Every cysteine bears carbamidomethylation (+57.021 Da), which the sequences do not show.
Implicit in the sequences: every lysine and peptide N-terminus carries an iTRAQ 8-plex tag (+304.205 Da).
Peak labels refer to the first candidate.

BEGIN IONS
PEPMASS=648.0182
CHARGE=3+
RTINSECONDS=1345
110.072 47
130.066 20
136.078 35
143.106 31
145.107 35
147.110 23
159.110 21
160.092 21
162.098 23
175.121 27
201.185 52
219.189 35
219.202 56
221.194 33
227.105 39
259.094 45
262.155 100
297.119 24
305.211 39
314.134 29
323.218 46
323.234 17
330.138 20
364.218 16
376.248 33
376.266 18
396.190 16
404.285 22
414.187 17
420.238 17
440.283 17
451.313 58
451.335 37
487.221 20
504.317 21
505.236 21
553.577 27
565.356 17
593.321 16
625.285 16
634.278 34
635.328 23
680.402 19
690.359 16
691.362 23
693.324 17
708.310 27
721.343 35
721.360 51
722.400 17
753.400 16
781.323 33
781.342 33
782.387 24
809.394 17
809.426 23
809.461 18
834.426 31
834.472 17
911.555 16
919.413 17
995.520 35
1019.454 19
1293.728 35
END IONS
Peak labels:
- y1, 451.313
- y2, 565.356
- y4, 809.426
- y6, 995.520
- b1, 376.248
- b4, 721.360
- cleaved tag, 305.211
Sequences that fit:
- ATDEILSVEDNK (high, 90%)
Modified residues: only the fixed ones; Calculated monoisotopic mass: 1941.0516 Da; Precursor error: -9.7 ppm; Cleavages seen: 6 of 11; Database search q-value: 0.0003; Neutral mass: 1941.033 Da; Residues whose order the peaks leave open: T2-E4, S7-V8, E9-D10

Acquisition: The sample was obtained from Arachis hypogaea. Conditions of this sample: run type: fraction series; material: shell; extract: high-pH reversed-phase peptide fraction; itraq channels: mixed treatment conditions. Cleavage enzyme: trypsin. Instrument used: TripleTOF 5600.